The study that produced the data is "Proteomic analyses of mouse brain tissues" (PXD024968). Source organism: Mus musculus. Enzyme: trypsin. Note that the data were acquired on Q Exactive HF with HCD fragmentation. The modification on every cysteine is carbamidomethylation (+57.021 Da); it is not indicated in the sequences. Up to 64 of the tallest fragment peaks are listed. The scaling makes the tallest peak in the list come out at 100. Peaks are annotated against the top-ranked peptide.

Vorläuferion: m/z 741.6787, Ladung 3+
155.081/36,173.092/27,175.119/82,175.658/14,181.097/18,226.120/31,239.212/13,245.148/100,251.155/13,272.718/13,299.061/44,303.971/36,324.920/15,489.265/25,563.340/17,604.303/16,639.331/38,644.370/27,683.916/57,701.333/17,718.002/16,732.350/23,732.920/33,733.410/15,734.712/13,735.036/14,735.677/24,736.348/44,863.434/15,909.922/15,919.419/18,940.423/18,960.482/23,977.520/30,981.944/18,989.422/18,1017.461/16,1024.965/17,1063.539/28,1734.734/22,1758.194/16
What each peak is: y1 +R (175.119), y4 2+ +ASR (245.148), y8 (977.520), y8 2+ (489.265), y18 3+ (718.002), b2 +AT (173.092), b7 (732.350), b9 +PC (989.422), b15 (1734.734), b18 2+ +ASR (1024.965), y7-NH3 (863.434), y8-NH3 (960.482), y16-NH3 2+ (981.944), y17-NH3 2+ (1017.461), b2-H2O (155.081), b3-H2O (226.120), precursor-H2O 3+ (735.677)
Proposed sequence: ATATACRPCPCPYIDASRR (prob. 0.90)
PTMs: only the fixed ones | Bonds covered: 7 of 18 | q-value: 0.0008 | Species: Mus musculus | Precursor neutral mass: 2222.014 Da | Order taken from the database: A3-R7, P8-C9, P10-C11, P12-D15, A16-R18